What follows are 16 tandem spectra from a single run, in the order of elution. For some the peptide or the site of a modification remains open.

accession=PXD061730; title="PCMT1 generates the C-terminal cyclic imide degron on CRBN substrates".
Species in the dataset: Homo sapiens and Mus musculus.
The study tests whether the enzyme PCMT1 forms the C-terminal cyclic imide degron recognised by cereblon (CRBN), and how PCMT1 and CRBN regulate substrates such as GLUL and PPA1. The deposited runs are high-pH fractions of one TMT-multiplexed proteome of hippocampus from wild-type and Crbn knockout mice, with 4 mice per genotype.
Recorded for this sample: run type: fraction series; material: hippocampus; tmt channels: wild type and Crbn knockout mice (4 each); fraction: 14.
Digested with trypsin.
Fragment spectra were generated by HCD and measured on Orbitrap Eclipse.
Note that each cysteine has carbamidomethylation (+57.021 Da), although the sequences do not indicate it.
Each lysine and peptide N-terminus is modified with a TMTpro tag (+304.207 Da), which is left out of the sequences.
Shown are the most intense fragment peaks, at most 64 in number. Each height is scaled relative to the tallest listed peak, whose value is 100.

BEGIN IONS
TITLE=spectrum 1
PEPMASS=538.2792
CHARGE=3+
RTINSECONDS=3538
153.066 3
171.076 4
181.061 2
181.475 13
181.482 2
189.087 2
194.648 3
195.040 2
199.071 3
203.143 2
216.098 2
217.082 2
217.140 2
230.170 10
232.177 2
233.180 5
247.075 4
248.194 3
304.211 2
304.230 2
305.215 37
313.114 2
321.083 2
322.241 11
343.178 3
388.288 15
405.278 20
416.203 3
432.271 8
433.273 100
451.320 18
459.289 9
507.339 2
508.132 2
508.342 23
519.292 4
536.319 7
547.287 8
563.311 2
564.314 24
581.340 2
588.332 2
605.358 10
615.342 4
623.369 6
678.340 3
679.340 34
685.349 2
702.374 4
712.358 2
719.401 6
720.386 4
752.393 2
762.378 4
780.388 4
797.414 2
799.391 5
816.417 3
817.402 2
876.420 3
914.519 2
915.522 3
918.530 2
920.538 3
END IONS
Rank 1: QMDTNND[-18.0106]GK, fairly high
PTMs: dehydration on D7
Theoretical neutral mass: 1611.8172 Da
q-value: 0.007
Marked peaks: 189.087 is internal DT-CO, 199.071 is internal DT-H2O, 216.098 is internal TN, 217.082 is internal DT, 247.075 is internal MD, 305.215 is intact tag, 405.278 is a1, 433.273 is b1, 451.320 is y1, 508.342 is y2, 536.319 is a2, 547.287 is b2-NH3, 564.314 is b2, 588.332 is y3-NH3, 605.358 is y3, 679.340 is b3, 702.374 is y4-NH3, 719.401 is y4, 752.393 is a4, 762.378 is b4-H2O, 780.388 is b4, 816.417 is y5-NH3, 876.420 is b5-H2O

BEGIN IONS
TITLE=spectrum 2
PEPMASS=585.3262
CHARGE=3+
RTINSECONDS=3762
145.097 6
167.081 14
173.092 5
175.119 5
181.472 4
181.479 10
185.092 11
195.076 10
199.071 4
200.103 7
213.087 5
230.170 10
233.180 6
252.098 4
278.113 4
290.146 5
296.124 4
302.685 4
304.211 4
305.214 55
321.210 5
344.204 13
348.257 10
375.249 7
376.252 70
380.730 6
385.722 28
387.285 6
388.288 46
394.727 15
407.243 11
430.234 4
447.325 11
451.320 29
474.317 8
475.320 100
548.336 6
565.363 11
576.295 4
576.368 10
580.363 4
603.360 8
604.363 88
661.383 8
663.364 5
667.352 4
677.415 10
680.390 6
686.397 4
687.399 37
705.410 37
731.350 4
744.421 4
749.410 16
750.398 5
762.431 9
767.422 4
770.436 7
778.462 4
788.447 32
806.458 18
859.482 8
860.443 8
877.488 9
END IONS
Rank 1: unidentified

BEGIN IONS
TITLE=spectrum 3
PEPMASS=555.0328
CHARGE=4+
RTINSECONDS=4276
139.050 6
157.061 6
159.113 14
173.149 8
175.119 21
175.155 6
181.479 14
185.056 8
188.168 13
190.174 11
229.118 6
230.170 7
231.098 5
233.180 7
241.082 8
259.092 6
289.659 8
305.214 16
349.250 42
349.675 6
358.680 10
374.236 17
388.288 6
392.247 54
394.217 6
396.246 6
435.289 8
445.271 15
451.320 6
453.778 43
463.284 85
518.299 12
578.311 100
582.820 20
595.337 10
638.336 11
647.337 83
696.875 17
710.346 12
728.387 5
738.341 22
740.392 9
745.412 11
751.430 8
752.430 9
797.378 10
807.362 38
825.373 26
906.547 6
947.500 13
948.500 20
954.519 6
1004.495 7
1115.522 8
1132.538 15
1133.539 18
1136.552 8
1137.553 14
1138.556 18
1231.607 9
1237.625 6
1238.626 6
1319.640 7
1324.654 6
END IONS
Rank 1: SADCSVEEEPW[+15.9949]KR, low or SADCSVEEEP[+15.9949]WKR, very low
The doubt is over which residue is modified.
Marked peaks for the leading candidate: 175.119 is y1, 229.118 is internal VE, 231.098 is internal EE-CO, 241.082 is internal EE-H2O, 259.092 is internal EE, 305.214 is intact tag, 392.247 is b1, 435.289 is a2, 445.271 is b2-H2O, 453.778 is y4^2, 463.284 is b2, 518.299 is y5^2, 578.311 is b3, 582.820 is y6^2, 638.336 is y7-H2O^2, 647.337 is y7^2, 696.875 is y8^2, 710.346 is a4, 738.341 is b4, 740.392 is y9^2, 797.378 is a5, 807.362 is b5-H2O, 825.373 is b5, 906.547 is y4

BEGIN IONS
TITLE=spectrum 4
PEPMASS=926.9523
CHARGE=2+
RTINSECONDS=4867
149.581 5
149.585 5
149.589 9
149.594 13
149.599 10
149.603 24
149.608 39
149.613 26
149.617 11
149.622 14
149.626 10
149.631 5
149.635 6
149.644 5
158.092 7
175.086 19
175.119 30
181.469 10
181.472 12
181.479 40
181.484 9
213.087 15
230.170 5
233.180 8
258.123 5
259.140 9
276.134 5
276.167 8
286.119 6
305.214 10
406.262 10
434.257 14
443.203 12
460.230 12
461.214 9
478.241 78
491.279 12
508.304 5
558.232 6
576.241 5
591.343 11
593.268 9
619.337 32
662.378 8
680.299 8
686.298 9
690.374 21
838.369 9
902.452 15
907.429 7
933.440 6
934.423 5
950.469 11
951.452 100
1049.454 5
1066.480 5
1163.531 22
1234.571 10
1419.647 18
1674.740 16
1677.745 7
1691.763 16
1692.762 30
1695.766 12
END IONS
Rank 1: EGQAPDLGTSDW[+15.9949]TR, fairly high
PTMs: oxidation on W12
Theoretical neutral mass: 1851.8924 Da
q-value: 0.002
Marked peaks: 158.092 is y1-NH3, 175.119 is y1, 213.087 is internal PD, 259.140 is y2-NH3, 276.167 is y2, 305.214 is intact tag, 406.262 is a1, 434.257 is b1, 460.230 is y3-H2O, 461.214 is y3-NH3, 478.241 is y3, 491.279 is b2, 576.241 is y4-NH3, 591.343 is a3, 593.268 is y4, 619.337 is b3, 662.378 is a4, 680.299 is y5, 690.374 is b4, 838.369 is y7, 902.452 is b6, 933.440 is y8-H2O, 934.423 is y8-NH3, 951.452 is y8, 1049.454 is y9-NH3, 1066.480 is y9, 1163.531 is y10, 1234.571 is y11, 1419.647 is y13

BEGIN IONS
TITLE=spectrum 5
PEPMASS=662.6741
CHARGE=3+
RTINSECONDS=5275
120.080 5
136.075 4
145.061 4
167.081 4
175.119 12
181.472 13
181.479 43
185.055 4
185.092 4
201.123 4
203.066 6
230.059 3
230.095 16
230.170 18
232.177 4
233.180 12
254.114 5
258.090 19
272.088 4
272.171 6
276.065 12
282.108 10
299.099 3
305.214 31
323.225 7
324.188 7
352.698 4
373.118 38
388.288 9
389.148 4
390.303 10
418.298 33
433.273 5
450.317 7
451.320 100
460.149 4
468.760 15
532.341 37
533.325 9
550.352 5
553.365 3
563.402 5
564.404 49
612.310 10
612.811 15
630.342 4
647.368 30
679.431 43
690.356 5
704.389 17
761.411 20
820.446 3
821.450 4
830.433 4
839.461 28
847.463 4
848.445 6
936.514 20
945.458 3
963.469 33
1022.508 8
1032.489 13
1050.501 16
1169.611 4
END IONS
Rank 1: LNN[+0.9840]GGSDSPCDLK, fairly high or LN[+0.9840]NGGSDSPCDLK, very low
The doubt is over which residue is modified.
PTMs: deamidation on N3
Theoretical neutral mass: 1985.0021 Da
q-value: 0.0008
Marked peaks for the leading candidate: 145.061 is internal GS, 167.081 is internal SP-H2O, 185.055 is internal SD-H2O, 185.092 is internal SP, 203.066 is internal SD, 230.095 is internal PC-CO, 258.090 is internal PC, 276.065 is internal CD, 305.214 is intact tag, 373.118 is internal PCD, 389.148 is internal CDL, 390.303 is a1, 418.298 is b1, 451.320 is y1, 460.149 is internal DSPC, 468.760 is y5^2, 532.341 is b2, 564.404 is y2, 630.342 is b3-NH3, 647.368 is b3, 679.431 is y3, 704.389 is b4, 761.411 is b5, 820.446 is a6, 821.450 is y4-H2O, 830.433 is b6-H2O, 839.461 is y4, 848.445 is b6, 936.514 is y5, 945.458 is b7-H2O, 963.469 is b7, 1022.508 is a8, 1032.489 is b8-H2O, 1050.501 is b8

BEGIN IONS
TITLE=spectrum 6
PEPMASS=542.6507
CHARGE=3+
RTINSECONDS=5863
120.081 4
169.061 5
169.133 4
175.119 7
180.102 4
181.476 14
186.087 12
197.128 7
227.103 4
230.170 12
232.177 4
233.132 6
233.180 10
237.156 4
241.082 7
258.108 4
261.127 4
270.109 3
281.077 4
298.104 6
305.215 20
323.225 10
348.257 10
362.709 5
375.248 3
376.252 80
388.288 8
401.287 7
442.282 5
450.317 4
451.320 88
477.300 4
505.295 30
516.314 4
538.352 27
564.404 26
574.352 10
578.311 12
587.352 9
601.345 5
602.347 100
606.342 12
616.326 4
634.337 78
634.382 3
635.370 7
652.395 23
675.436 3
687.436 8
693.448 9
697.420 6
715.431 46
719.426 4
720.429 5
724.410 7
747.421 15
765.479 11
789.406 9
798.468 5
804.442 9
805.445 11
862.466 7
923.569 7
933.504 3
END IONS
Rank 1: AEELGQELK isolated at M+1, fairly high
PTMs: only the fixed ones
Theoretical neutral mass: 1623.9329 Da
Marked peaks: 186.087 is internal GQ, 258.108 is internal QE, 305.215 is intact tag, 348.257 is a1, 376.252 is b1, 451.320 is y1, 477.300 is a2, 505.295 is b2, 564.404 is y2, 606.342 is a3, 616.326 is b3-H2O, 634.337 is b3, 675.436 is y3-H2O, 693.448 is y3, 719.426 is a4, 720.429 is a4 13C, 747.421 is b4, 804.442 is b5, 805.445 is b5 13C

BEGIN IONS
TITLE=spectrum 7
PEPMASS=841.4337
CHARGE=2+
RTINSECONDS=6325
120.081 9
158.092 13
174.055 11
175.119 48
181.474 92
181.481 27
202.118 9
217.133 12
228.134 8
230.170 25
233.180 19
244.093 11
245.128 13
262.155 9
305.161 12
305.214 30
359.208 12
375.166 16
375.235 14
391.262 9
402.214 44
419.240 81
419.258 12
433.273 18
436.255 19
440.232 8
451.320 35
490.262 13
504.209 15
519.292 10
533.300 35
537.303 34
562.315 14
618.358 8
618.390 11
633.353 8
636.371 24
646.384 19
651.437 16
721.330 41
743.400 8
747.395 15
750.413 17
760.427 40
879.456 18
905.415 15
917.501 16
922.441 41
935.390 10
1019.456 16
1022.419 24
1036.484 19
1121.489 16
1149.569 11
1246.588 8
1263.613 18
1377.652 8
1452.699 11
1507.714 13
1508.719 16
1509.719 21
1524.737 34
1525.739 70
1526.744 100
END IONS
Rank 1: NNLNPSW[+3.9949]EPFR, fairly high
PTMs: oxidation to kynurenine on W7
Theoretical neutral mass: 1680.8545 Da
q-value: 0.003
Marked peaks: 120.081 is immonium F, 158.092 is y1-NH3, 175.119 is y1, 305.161 is y2-NH3, 305.214 is intact tag, 375.166 is internal PSW[+3.9949], 391.262 is a1, 402.214 is y3-NH3, 419.240 is y3, 419.258 is b1, 504.209 is internal PSW[+3.9949]E, 533.300 is b2, 618.390 is a3, 646.384 is b3, 721.330 is y5-NH3, 743.400 is b4-NH3, 760.427 is b4, 905.415 is y7-NH3, 922.441 is y7, 1019.456 is y8-NH3, 1036.484 is y8, 1149.569 is y9

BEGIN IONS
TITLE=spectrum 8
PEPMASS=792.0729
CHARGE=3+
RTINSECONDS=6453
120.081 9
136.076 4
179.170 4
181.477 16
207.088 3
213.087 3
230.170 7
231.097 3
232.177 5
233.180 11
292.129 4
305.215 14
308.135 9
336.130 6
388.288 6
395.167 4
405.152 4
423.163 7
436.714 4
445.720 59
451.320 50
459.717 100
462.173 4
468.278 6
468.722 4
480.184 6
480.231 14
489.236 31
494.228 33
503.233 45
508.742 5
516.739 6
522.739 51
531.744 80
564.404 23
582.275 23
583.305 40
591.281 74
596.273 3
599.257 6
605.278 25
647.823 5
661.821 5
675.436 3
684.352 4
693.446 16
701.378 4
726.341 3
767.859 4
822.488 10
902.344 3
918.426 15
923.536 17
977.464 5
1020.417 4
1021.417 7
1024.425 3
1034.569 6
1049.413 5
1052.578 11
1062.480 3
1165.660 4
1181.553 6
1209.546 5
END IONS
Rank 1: YDTD[-18.0106]HSGFIETEELK, medium or YDT[-18.0106]DHSGFIETEELK, very low
The doubt is over which residue is modified.
Marked peaks for the leading candidate: 120.081 is immonium F, 136.076 is immonium Y, 213.087 is internal ET-H2O, 231.097 is internal ET, 292.129 is internal SGF, 305.215 is intact tag, 336.130 is internal TD[-18.0106]H, 423.163 is internal TD[-18.0106]HS, 451.320 is y1, 459.717 is b5^2, 468.278 is b1, 494.228 is b6-H2O^2, 503.233 is b6^2, 522.739 is b7-H2O^2, 531.744 is b7^2, 564.404 is y2, 583.305 is b2, 596.273 is b8-H2O^2, 605.278 is b8^2, 661.821 is b9^2, 675.436 is y3-H2O, 684.352 is b3, 693.446 is y3, 726.341 is b10^2, 767.859 is b11-H2O^2, 822.488 is y4, 918.426 is b5, 923.536 is y5, 1034.569 is y6-H2O, 1052.578 is y6, 1062.480 is b7, 1165.660 is y7, 1181.553 is a8, 1209.546 is b8

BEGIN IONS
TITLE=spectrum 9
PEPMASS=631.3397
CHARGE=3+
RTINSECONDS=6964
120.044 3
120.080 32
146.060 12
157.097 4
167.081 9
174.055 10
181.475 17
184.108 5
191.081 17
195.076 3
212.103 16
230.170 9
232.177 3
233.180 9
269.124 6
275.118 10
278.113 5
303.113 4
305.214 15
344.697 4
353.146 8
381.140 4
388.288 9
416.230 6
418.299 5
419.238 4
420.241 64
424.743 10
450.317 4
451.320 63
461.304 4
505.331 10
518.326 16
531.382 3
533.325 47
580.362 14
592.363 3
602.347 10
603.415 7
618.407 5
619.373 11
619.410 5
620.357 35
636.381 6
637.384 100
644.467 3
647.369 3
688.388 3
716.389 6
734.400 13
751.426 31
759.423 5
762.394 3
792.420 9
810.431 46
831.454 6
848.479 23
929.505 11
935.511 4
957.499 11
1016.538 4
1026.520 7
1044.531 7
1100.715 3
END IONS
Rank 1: DISW[+3.9949]FSPNGEK, fairly high
PTMs: oxidation to kynurenine on W4
Theoretical neutral mass: 1890.9973 Da
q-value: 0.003
Marked peaks: 120.080 is immonium F, 184.108 is internal PN-CO, 212.103 is internal PN, 269.124 is internal PNG, 278.113 is internal SW[+3.9949], 305.214 is intact tag, 416.230 is y5-NH3^2, 420.241 is b1, 424.743 is y5^2, 451.320 is y1, 505.331 is a2, 533.325 is b2, 580.362 is y2, 592.363 is a3, 602.347 is b3-H2O, 619.373 is y3-H2O, 620.357 is b3, 637.384 is y3, 734.400 is y4-NH3, 751.426 is y4, 792.420 is b4-H2O, 810.431 is b4, 831.454 is y5-NH3, 848.479 is y5, 929.505 is a5, 935.511 is y6, 957.499 is b5, 1016.538 is a6, 1026.520 is b6-H2O, 1044.531 is b6

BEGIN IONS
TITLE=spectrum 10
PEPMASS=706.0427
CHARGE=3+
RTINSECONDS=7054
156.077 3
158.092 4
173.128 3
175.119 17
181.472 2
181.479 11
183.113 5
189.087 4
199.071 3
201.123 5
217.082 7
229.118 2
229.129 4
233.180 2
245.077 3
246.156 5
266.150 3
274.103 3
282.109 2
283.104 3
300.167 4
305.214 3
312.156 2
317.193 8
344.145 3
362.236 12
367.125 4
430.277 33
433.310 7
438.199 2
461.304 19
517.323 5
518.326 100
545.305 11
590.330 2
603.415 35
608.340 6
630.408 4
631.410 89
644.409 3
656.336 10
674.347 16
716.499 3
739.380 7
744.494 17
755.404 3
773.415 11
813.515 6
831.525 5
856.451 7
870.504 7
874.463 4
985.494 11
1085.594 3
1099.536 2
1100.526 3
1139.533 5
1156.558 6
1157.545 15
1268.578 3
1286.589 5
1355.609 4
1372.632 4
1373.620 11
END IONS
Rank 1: GVGIISEGNE[-18.0106]TVEDIAAR, low or GVGIISEGNET[-18.0106]VEDIAAR, very low
The doubt is over which residue is modified.
Marked peaks for the leading candidate: 158.092 is y1-NH3, 173.128 is internal IS-CO, 175.119 is y1, 183.113 is internal IS-H2O, 189.087 is internal SE-CO, 199.071 is internal SE-H2O, 201.123 is internal IS, 217.082 is internal SE, 229.118 is internal VE, 229.129 is y2-NH3, 245.077 is internal ED, 246.156 is y2, 274.103 is internal SEG, 283.104 is internal GNE[-18.0106], 300.167 is y3-NH3, 305.214 is intact tag, 312.156 is internal E[-18.0106]TV, 317.193 is y3, 344.145 is internal VED, 362.236 is b1, 430.277 is y4, 433.310 is a2, 461.304 is b2, 518.326 is b3, 545.305 is y5, 603.415 is a4, 631.410 is b4, 656.336 is y6-H2O, 674.347 is y6, 716.499 is a5, 744.494 is b5, 755.404 is y7-H2O, 773.415 is y7, 813.515 is b6-H2O, 831.525 is b6, 856.451 is y8-H2O, 874.463 is y8, 985.494 is y9, 1099.536 is y10, 1139.533 is y11-NH3, 1156.558 is y11, 1268.578 is y12-NH3, 1355.609 is y13-NH3, 1372.632 is y13

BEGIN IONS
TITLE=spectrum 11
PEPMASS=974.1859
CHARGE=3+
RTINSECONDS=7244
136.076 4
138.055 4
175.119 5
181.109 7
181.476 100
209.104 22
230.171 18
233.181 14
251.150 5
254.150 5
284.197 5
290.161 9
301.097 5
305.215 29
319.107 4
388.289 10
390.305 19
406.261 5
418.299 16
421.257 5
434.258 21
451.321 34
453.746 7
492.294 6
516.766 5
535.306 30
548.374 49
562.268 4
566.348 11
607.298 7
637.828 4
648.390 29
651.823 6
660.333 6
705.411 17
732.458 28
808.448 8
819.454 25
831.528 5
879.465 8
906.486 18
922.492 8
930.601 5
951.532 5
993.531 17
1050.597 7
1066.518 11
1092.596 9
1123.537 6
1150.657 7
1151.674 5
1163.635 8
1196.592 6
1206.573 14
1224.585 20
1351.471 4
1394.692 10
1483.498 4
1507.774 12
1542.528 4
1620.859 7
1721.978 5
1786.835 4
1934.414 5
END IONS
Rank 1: Q[+0.9840]TIGNSCGTIGLIHAVANNQDK, high
PTMs: deamidation on Q1
Theoretical neutral mass: 2919.5370 Da
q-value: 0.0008
Marked peaks: 181.109 is internal HA-CO, 209.104 is internal HA, 251.150 is internal IH, 284.197 is internal IGL, 301.097 is internal CGT-H2O, 305.215 is intact tag, 319.107 is internal CGT, 406.261 is a1, 421.257 is internal GLIH, 434.258 is b1, 451.321 is y1, 535.306 is b2, 566.348 is y2, 648.390 is b3, 705.411 is b4, 808.448 is y4, 819.454 is b5, 879.465 is b14^2, 906.486 is b6, 922.492 is y5, 993.531 is y6, 1066.518 is b7, 1092.596 is y7, 1123.537 is b8, 1163.635 is y8, 1196.592 is a9, 1206.573 is b9-H2O, 1224.585 is b9, 1394.692 is b11, 1507.774 is b12, 1620.859 is b13

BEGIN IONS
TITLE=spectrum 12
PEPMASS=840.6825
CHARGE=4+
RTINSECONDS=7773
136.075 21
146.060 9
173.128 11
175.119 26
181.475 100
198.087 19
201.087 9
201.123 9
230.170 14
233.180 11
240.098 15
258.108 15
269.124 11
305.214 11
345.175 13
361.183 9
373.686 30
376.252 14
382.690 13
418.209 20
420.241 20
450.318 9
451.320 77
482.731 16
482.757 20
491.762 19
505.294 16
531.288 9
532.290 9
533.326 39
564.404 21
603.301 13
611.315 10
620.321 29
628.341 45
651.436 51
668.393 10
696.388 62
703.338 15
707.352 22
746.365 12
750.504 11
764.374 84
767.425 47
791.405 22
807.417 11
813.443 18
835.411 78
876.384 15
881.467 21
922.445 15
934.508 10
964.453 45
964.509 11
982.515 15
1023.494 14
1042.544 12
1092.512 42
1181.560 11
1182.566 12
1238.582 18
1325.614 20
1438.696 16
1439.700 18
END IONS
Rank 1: AEDSGAEQLASEIEPSREESW[+3.9949]VSIK, medium
Marked peaks: 240.098 is internal GAE-H2O, 258.108 is internal GAE, 305.214 is intact tag, 376.252 is b1, 451.320 is y1, 505.294 is b2, 564.404 is y2, 620.321 is b3, 651.436 is y3, 707.352 is b4, 746.365 is b5-H2O, 750.504 is y4, 764.374 is b5, 807.417 is a6, 813.443 is y11^2, 835.411 is b6, 934.508 is y13^2, 964.453 is b7, 1042.544 is y15^2, 1092.512 is b8

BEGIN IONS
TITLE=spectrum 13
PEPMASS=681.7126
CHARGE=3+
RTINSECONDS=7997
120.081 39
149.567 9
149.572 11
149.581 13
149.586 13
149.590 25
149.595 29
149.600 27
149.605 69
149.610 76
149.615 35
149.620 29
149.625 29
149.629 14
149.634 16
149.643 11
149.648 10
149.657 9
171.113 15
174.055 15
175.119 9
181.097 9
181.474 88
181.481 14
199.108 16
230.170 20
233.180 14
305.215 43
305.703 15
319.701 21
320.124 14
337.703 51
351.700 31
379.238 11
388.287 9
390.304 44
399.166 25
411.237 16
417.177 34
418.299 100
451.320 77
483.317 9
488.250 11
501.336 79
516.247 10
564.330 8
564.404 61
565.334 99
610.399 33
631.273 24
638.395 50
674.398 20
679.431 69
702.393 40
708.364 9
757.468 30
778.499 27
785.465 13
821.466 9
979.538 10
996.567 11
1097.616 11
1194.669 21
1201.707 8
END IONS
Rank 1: IM[+15.9949]HFPTW[+31.9898]VDLK, fairly high
PTMs: oxidation on M2 and dioxidation on W7
Theoretical neutral mass: 2042.1156 Da
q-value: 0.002
Marked peaks: 120.081 is immonium F, 305.215 is intact tag, 351.700 is b3^2, 390.304 is a1, 399.166 is internal PTW[+31.9898]-H2O, 417.177 is internal PTW[+31.9898], 418.299 is b1, 451.320 is y1, 501.336 is b2-CH4SO, 516.247 is internal PTW[+31.9898]V, 564.404 is y2, 565.334 is b2, 631.273 is internal PTW[+31.9898]VD, 638.395 is b3-CH4SO, 674.398 is a3, 679.431 is y3, 702.393 is b3, 778.499 is y4, 785.465 is b4-CH4SO, 979.538 is y5-NH3, 996.567 is y5, 1097.616 is y6, 1194.669 is y7

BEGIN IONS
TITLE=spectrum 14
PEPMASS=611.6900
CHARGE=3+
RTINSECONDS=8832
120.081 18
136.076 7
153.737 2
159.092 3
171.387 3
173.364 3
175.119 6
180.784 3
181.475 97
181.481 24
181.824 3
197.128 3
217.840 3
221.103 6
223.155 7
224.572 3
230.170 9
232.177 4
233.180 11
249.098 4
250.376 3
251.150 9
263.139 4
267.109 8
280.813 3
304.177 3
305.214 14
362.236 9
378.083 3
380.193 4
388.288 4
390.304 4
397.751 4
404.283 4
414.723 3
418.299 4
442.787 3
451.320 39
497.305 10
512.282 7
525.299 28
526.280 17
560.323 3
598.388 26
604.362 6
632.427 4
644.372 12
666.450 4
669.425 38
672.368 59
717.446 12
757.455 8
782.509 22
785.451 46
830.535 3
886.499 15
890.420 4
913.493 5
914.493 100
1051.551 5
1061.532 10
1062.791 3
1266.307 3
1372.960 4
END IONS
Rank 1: GYFLEHLAFK, high
PTMs: only the fixed ones
Theoretical neutral mass: 1832.0482 Da
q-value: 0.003
Marked peaks: 120.081 is immonium F, 136.076 is immonium Y, 223.155 is internal HL-CO, 249.098 is internal EH-H2O, 251.150 is internal HL, 267.109 is internal EH, 305.214 is intact tag, 362.236 is b1, 380.193 is internal LEH, 451.320 is y1, 497.305 is a2, 525.299 is b2, 526.280 is b6^2, 598.388 is y2, 644.372 is a3, 669.425 is y3, 672.368 is b3, 757.455 is a4, 782.509 is y4, 785.451 is b4, 886.499 is a5, 914.493 is b5, 1051.551 is b6

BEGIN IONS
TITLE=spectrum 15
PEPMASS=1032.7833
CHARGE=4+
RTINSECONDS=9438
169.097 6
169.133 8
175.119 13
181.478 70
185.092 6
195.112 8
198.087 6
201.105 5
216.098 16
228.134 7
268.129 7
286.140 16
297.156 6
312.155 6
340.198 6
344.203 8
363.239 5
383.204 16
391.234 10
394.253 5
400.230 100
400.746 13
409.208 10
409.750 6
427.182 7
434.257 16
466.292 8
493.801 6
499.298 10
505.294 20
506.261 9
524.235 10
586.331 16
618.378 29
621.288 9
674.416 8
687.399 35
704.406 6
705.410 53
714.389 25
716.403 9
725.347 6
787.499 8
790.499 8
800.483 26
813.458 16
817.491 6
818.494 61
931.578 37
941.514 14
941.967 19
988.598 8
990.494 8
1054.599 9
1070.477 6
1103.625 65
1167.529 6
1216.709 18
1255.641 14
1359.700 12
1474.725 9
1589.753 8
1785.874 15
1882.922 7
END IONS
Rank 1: EALSIIGDINTTTVSTPMPPPVDDSW[+31.9898]LQVQSVPAGR, fairly high
PTMs: dioxidation on W26
Theoretical neutral mass: 4127.1057 Da
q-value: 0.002
Marked peaks: 169.097 is internal PA, 175.119 is y1, 195.112 is internal PP, 198.087 is internal NT-H2O, 216.098 is internal NT, 228.134 is internal IN, 286.140 is internal IGD, 312.155 is internal PVD, 383.204 is y4-NH3, 391.234 is internal PPPV, 400.230 is y4, 409.208 is internal PPVD, 427.182 is internal PVDD, 434.257 is b1, 499.298 is y5, 505.294 is b2, 506.261 is internal PPPVD, 524.235 is internal PPVDD, 586.331 is y6, 618.378 is b3, 621.288 is internal PPPVDD, 687.399 is b4-H2O, 705.410 is b4, 714.389 is y7, 790.499 is a5, 800.483 is b5-H2O, 813.458 is y8, 818.494 is b5, 931.578 is b6, 941.514 is y9, 941.967 is y17^2, 988.598 is b7, 990.494 is y18^2, 1054.599 is y10, 1103.625 is b8, 1216.709 is b9, 1255.641 is y11-NH3, 1359.700 is y12, 1474.725 is y13, 1589.753 is y14, 1785.874 is y16, 1882.922 is y17

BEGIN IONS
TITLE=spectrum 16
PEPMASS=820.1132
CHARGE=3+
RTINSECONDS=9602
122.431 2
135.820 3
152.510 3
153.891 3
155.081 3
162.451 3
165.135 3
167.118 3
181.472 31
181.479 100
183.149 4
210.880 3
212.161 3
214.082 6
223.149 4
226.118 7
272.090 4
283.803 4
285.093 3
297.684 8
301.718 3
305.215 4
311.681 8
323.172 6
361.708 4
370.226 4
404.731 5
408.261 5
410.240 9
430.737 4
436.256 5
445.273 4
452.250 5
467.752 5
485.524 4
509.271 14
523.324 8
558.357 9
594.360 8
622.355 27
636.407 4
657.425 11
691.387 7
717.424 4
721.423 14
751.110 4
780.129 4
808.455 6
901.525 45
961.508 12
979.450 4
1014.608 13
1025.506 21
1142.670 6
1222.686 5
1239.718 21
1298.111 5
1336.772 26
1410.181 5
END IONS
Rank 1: M[+15.9949]GLVSCGPPPQLPLAQIFGR, high
PTMs: oxidation on M1
Theoretical neutral mass: 2457.3197 Da
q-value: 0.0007
Marked peaks: 305.215 is intact tag, 323.172 is internal PPQ, 410.240 is internal PLAQ, 436.256 is internal PPQL, 445.273 is b2-CH4SO, 452.250 is b1, 509.271 is b2, 523.324 is internal PLAQI, 558.357 is b3-CH4SO, 594.360 is a3, 622.355 is b3, 657.425 is b4-CH4SO, 691.387 is y6, 721.423 is b4, 808.455 is b5, 901.525 is y8, 961.508 is b7-CH4SO, 1014.608 is y9, 1025.506 is b7, 1142.670 is y10, 1222.686 is y11-NH3, 1239.718 is y11, 1336.772 is y12